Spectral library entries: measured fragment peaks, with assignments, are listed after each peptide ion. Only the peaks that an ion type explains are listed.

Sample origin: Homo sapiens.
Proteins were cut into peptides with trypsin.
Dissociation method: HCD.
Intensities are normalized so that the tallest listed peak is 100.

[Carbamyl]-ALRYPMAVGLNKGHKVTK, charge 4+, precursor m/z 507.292
104.05	22	immonium M
110.07	29	immonium H
115.05	12	b1
129.10	100	y1-H2O
130.09	13	y1-NH3
136.08	47	immonium Y
143.12	23	internal AV-CO
147.11	14	y1
171.11	16	internal AV
248.16	24	y2
274.15	17	b4^2
322.68	16	b5^2
384.24	24	b3
541.33	63	y10^2
547.30	67	b4
590.86	29	y11^2
626.38	36	y12^2
638.04	11	y17^3
669.41	16	y6
775.40	31	b6
846.43	29	b7
Confidence: 0.99